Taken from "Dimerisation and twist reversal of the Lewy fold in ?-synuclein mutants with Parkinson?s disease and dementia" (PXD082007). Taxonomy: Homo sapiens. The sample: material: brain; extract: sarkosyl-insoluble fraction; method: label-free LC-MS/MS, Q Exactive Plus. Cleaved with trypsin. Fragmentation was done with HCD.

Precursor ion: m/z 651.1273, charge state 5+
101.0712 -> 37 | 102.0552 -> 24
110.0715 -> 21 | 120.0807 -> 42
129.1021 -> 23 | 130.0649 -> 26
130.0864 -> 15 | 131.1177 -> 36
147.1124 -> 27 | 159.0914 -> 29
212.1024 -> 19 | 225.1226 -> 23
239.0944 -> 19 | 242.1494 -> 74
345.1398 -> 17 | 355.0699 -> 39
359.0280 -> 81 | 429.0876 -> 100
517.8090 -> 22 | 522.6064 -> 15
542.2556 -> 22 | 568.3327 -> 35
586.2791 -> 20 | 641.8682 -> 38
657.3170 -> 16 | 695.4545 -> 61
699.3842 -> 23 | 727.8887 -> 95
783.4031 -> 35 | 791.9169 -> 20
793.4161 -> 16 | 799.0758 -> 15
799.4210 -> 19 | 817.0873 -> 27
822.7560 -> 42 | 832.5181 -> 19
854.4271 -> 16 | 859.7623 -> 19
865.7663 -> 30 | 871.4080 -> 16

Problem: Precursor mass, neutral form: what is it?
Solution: 3250.600 Da. Working: subtract the proton mass 1.00728 from the m/z, then multiply by 5.

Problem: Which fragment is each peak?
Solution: 101.0712 [immonium Q], 102.0552 [immonium E], 110.0715 [immonium H], 120.0807 [immonium F], 129.1021 [y1-18], 130.0864 [y1-17], 147.1124 [y1], 159.0914 [immonium W], 225.1226 [b2-17], 242.1494 [b2], 345.1398 [int. QTD], 517.8090 [y9^2+], 542.2556 [b10-17^2+], 568.3327 [y10^2+], 586.2791 [b5], 641.8682 [y11^2+], 657.3170 [b6], 695.4545 [y6], 699.3842 [y12^2+], 727.8887 [y13^2+], 783.4031 [y14-17^2+], 791.9169 [y14^2+], 799.0758 [y21^3+], 822.7560 [y22^3+], 832.5181 [y7], 865.7663 [y23^3+]

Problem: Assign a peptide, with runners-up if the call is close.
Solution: LQTDQAEASRPQWGTQGDFTTTHPRPVVK (confidence 0.99)

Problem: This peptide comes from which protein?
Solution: Calcium-dependent secretion activator 2 (CADPS2, Q86UW7), residues 397 to 425.

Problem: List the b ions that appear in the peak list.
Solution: b2, b5 and b6.

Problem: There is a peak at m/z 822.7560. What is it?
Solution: Identity of m/z 822.7560: y22^3+ - the last 22 residues (ASRPQWGTQGDFTTTHPRPVVK), charge 3+.

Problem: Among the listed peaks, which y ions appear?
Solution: y1, y6, y7, y9, y10, y11, y12, y13, y14, y21, y22 and y23.